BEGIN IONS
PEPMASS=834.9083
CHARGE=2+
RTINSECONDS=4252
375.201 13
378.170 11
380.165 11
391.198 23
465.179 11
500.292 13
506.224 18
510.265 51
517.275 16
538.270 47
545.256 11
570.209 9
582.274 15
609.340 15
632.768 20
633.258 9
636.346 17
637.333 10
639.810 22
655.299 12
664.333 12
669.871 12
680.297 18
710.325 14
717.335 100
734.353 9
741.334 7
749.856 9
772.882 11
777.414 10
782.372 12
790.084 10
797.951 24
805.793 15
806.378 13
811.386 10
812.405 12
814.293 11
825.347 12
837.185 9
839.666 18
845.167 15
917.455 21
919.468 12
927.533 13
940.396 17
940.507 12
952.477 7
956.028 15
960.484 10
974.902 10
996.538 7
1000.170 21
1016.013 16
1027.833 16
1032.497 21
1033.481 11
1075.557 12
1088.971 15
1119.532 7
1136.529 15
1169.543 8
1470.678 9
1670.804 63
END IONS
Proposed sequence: GLYGFVDSLPTENEK (confidence 0.90)
Calculated monoisotopic mass: 1667.8043 Da; Backbone bonds with an ion: 6 of 14; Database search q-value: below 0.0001; From protein: DUF4272 domain-containing protein (Fjoh_4073, A5FCI8); Protein's organism: Flavobacterium johnsoniae; Measured neutral mass: 1667.802 Da
Peak labels:
mz,ion
391.198,b4
538.270,b5
609.340,a6
637.333,b6
639.810,y11++
717.335,y6
734.353,b7-H2O
741.334,y13-NH3++
749.856,y13++
812.405,y7-H2O
917.455,y8
952.477,b9
1032.497,y9

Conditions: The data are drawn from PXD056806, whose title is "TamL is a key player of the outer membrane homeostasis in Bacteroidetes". The sample comes from Flavobacterium johnsoniae. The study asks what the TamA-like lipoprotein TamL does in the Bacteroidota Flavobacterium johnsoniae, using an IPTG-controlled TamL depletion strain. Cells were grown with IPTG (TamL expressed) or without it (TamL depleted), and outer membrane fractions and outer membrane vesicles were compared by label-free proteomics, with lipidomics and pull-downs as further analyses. The sample: medium: CYE medium. The digest was prepared with trypsin. The instrument in this experiment was timsTOF Pro.